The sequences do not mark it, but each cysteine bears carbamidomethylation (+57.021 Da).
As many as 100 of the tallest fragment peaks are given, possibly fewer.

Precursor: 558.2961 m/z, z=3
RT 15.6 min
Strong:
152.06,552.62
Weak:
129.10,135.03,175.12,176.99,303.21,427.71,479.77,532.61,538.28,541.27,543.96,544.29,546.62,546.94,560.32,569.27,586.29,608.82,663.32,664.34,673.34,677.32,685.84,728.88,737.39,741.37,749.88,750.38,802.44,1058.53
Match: [Carbamyl]-RKEEERLEQEKR
Probability: 99%
Modified residues: carbamylation on the N-terminus
Calculated monoisotopic mass: 1671.8652 Da
Precursor mass error: +0.7 ppm
Explained intensity: 43%
Protein match: Eukaryotic translation initiation factor 5B (EIF5B, O60841)
Residues: 376-387
Measured neutral mass: 1671.866 Da
Marked peaks: 175.12 = y1, 303.21 = y2, 560.32 = y4, 802.44 = y6, 479.77 = y7++, 544.29 = y8++, 608.82 = y9++, 673.34 = y10++, 737.39 = y11++, 586.29 = b4, 685.84 = b10++, 749.88 = b11++, 664.34 = y10-H2O++, 728.88 = y11-NH3++, 569.27 = b4-NH3, 427.71 = b6-NH3++, 677.32 = b10-NH3++, 741.37 = b11-NH3++, 552.62 = p-NH3+++, 750.38 = b11++ isotope

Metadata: Species: Homo sapiens. Experimental condition: clinical group: histologically normal; time: fetal; material: testis; extract: basic reversed-phase peptide fractionation; method: basic reversed-phase fractionation, LTQ Orbitrap Elite; fraction: 19. Protein digestion was performed with trypsin. Frag. method: HCD.